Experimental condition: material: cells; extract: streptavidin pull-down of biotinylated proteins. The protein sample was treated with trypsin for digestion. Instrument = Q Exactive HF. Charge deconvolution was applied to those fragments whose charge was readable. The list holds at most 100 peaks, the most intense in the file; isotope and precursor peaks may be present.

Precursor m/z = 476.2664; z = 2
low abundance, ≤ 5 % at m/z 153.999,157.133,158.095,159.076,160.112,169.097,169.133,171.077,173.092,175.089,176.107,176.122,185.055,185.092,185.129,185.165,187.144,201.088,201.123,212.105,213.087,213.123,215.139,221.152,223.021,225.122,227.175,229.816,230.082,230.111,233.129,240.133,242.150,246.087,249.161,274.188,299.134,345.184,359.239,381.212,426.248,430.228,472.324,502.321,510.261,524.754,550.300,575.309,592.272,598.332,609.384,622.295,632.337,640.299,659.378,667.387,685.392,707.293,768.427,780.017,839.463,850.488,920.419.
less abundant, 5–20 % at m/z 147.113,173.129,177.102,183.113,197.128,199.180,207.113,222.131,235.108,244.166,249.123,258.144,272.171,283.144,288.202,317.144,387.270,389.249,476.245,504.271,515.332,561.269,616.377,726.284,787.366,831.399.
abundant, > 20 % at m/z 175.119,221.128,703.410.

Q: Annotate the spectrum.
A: 175.119 = y1; 274.188 = y2; 387.270 = y3; 515.332 = y4; 616.377 = y5; 703.410 = y6; 249.123 = b2; 158.095 = y1-NH3; 685.392 = y6-H2O; 221.128 = a2; 207.113 = internal FS-CO; 212.105 = internal TQ-H2O; 230.111 = internal TQ; 235.108 = internal FS; 242.150 = internal QI; 299.134 = internal STQ-H2O; 317.144 = internal STQ; 430.228 = internal STQI; 176.122 = y1 isotope; 222.131 = a2 isotope

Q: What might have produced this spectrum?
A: TFSTQIVR, 99%

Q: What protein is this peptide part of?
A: Protein AHNAK2 (AHNAK2, Q8IVF2), residues 5495 to 5502.

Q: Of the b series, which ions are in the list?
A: b2.

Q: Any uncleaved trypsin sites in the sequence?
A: None.

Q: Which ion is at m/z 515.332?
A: The m/z 515.332 peak is y4, meaning the last 4 residues (QIVR), charge 1+.